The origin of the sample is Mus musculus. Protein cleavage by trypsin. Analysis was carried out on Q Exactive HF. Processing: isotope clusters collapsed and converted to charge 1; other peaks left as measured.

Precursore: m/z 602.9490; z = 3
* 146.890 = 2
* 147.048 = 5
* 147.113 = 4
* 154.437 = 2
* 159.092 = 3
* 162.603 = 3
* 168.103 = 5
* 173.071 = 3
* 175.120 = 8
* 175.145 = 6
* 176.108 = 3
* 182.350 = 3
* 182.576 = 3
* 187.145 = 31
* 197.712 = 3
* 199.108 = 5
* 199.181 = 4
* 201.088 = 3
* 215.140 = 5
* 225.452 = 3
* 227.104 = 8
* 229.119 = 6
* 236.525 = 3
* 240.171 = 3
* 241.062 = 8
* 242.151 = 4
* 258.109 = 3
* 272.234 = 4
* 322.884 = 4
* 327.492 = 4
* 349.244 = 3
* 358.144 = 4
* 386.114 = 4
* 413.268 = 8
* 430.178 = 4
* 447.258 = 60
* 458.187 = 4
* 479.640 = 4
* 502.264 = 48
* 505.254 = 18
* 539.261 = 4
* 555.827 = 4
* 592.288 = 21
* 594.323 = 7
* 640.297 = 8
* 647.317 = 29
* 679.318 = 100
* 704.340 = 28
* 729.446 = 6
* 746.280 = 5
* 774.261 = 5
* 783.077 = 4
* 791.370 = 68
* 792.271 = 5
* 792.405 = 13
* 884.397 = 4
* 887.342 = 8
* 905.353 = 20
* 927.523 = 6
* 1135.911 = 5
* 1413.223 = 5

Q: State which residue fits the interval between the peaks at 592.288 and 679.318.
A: Gap: 87.030 | Match: serine (S) | Residue mass: 87.032

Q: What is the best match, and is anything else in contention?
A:
#1 QEAELSPEMISSGSWR [high]

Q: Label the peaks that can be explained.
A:
  175.12 y1
  505.25 y4
  592.29 y5
  679.32 y6
  792.41 y7
  258.11 b2
  458.19 b4
  884.40 b8
  640.30 b6-H2O
  358.14 internal-PEM
  159.09 imm. W

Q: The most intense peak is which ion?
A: m/z 679.318 corresponds to y6, i.e. the last 6 residues (SSGSWR), charge 1+.

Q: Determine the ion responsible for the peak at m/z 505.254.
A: m/z 505.254 = y4; the last 4 residues (GSWR), charge 1+.

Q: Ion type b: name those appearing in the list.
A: b2, b4 and b8.

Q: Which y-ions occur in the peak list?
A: y1, y4, y5, y6 and y7.